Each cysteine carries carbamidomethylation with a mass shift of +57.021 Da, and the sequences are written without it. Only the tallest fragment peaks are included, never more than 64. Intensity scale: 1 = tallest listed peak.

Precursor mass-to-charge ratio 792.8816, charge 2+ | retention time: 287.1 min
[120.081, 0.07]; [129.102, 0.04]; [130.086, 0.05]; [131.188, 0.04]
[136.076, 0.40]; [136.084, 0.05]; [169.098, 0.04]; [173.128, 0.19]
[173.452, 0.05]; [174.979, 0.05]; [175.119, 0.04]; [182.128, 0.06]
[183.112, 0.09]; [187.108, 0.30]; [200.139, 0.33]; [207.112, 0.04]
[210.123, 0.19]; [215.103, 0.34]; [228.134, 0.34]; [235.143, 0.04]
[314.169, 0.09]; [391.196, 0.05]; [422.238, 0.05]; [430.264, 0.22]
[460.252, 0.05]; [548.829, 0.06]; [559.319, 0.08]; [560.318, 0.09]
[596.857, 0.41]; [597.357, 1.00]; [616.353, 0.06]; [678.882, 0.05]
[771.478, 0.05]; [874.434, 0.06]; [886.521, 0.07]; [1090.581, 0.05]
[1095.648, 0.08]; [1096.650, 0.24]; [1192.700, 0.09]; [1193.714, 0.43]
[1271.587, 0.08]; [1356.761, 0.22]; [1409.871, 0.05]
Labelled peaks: 120.081 is Imm-F, 129.102 is y1-H2O, 130.086 is y1-NH3, 136.076 is Imm-Y, 187.108 is a2, 215.103 is b2, 314.169 is b3, 430.264 is y4, 616.353 is y5, 874.434 is y7, 1271.587 is y10
First choice: DVVYSFEEWPSVK (fairly high, 90%)
PTMs: none
Elemental formula: C75H105N15O23
Monoisotopic mass: 1583.7508 Da
Share of listed intensity explained: 27%
Bond coverage: 5 of 12
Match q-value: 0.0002
Protein match: glutathione transferase (TRIADDRAFT_63816, B3RU75)
Protein positions: 31-43
Neutral mass: 1583.749 Da
Probable co-eluting peptide: QVYPPINVLPSLSR, 2+, precursor 791.95. Ions: 175.119 is y1, 228.134 is b2, 391.196 is b3, 559.319 is y5, 1095.648 is y10, 1192.700 is y11

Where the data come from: Sample organism: Trichoplax sp. H2. Enzymatic digestion was performed using trypsin. Precursors were fragmented using HCD; instrument: Q Exactive.